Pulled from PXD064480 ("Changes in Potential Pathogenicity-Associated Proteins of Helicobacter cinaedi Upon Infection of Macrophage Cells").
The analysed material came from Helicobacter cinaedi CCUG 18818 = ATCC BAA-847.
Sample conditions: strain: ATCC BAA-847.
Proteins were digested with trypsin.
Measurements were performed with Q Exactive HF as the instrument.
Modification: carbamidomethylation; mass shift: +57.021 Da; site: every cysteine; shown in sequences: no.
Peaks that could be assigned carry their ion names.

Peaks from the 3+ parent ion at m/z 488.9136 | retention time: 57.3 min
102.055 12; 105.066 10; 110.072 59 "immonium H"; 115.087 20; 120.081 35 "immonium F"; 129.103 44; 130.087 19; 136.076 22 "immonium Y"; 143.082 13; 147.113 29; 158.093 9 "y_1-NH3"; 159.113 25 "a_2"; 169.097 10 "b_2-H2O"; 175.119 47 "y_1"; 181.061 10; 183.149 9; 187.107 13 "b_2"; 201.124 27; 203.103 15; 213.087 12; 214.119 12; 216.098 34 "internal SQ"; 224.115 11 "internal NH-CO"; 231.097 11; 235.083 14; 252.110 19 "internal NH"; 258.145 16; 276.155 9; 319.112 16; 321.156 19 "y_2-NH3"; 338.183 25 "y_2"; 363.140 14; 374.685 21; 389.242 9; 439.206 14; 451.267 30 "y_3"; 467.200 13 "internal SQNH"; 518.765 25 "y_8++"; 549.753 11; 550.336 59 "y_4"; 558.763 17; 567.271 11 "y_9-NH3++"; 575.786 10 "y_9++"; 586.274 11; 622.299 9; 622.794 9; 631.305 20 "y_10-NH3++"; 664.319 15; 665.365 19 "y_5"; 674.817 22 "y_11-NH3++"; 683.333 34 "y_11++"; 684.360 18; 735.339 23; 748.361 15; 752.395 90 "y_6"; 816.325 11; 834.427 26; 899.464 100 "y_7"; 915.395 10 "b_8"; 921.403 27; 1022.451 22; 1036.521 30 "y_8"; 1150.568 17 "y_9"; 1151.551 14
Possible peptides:
1. VSQNHFSDVIYR (confidence 99%)
Elemental formula: C65H97N19O20
Monoisotopic mass: 1463.7157 Da
Precursor mass error: +2.2 ppm
Bond coverage: 11 of 11
Order not shown by the fragments: none